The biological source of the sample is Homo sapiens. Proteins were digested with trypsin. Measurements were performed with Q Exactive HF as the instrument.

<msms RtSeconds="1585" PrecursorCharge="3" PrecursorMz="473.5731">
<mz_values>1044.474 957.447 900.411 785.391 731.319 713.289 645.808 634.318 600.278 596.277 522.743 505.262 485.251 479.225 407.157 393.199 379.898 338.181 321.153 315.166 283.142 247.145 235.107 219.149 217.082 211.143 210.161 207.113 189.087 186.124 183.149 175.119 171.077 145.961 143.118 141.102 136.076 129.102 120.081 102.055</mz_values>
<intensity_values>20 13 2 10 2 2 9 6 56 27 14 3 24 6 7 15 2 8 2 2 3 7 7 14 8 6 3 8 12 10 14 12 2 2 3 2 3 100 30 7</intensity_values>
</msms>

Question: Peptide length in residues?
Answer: 12 residues in total.

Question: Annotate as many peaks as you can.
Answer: 175.12 y(1); 338.18 y(2); 485.25 y(3); 600.28 y(4); 785.39 y(6); 393.20 y(6)++; 900.41 y(7); 957.45 y(8); 479.23 y(8)++; 1044.47 y(9); 522.74 y(9)++; 596.28 y(10)++; 645.81 y(11)++; 634.32 b(6); 321.15 y(2)-NH3; 210.16 b(2)-H2O; 211.14 b(2)-NH3; 186.12 GK internal; 207.11 FS-CO internal; 219.15 VF-CO internal; 235.11 FS internal; 247.15 VF internal; 407.16 FSGD internal; 120.08 imm. F; 136.08 imm. Y

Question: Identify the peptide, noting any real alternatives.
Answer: KVFSGDGKDFYR [0.99]

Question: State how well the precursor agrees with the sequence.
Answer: We calculate m/z 473.5736, so the error is -1.1 ppm.

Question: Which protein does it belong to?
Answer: Complement component C7 (C7, P10643), residues 167 to 178.

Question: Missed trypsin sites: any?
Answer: Missed sites: 2, after K1 and K8.

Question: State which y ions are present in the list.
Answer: y1, y2, y3, y4, y6, y7, y8, y9, y10 and y11.